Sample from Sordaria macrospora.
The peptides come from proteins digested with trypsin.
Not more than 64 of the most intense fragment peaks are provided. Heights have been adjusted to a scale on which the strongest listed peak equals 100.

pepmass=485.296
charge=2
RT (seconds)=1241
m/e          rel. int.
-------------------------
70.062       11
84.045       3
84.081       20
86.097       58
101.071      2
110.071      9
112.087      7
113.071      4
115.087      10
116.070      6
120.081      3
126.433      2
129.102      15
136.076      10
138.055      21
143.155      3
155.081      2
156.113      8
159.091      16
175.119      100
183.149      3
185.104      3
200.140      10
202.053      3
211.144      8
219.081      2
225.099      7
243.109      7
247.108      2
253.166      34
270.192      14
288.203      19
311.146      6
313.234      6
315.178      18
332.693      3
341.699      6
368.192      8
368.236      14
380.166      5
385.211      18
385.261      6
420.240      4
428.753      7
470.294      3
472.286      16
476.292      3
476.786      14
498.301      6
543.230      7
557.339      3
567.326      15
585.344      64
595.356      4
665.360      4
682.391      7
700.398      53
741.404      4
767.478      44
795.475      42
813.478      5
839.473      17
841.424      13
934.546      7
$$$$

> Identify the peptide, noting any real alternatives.
IRDLSPLR, secure, 99%

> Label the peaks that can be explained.
immonium P = 70.062, immonium L/I = 86.097, immonium R-NH3 = 112.087, y1+ = 175.119, int PL-CO = 183.149, int PL = 211.144, b2-NH3+ = 253.166, b2+ = 270.192, y2+ = 288.203, b6-H2O++ = 332.693, b6++ = 341.699, b3-NH3+ = 368.192, y3-NH3+ = 368.236, y3+ = 385.261, y7-NH3++ = 420.240, y7++ = 428.753, y4+ = 472.286, parent-H2O++ = 476.292, parent-NH3++ = 476.786, b4+ = 498.301, a5+ = 557.339, b5-H2O+ = 567.326, b5+ = 585.344, b6-NH3+ = 665.360, b6+ = 682.391, y6+ = 700.398, a7+ = 767.478, b7+ = 795.475, y7-NH3+ = 839.473

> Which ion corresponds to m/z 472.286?
The peak at m/z 472.286 is assigned to y4+, which represents the last 4 residues (SPLR), charge 1+.